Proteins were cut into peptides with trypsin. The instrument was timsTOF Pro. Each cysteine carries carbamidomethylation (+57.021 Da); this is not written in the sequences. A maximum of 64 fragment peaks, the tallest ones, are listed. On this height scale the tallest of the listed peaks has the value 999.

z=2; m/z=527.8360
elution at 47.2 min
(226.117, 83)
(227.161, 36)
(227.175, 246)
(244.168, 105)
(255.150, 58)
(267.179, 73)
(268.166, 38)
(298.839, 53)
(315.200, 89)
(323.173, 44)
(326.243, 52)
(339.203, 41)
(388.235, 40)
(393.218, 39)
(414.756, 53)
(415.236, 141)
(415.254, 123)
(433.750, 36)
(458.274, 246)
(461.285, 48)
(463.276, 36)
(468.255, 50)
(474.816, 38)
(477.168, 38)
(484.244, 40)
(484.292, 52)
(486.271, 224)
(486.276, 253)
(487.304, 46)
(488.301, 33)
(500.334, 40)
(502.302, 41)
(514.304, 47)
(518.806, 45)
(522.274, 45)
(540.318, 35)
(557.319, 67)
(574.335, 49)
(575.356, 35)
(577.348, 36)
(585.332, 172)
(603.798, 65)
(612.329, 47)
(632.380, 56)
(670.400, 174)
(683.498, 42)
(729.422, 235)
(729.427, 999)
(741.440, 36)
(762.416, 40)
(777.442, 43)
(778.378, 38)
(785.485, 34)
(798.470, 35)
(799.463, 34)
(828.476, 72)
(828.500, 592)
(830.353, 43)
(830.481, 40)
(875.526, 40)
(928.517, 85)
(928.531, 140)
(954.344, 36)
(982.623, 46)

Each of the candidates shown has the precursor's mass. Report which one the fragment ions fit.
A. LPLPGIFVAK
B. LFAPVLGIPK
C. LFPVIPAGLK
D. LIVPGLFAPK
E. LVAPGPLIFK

D: LIVPGLFAPK.

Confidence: 99%
Explained peaks:
ion	m/z
y7	729.427
y8	828.500
b2	227.175
PGLFA internal	486.271
PGLF internal	415.236
y2	244.168
y3	315.200
y6	632.380
y8^2+	414.756
b3	326.243
PGL internal	268.166
y5	575.356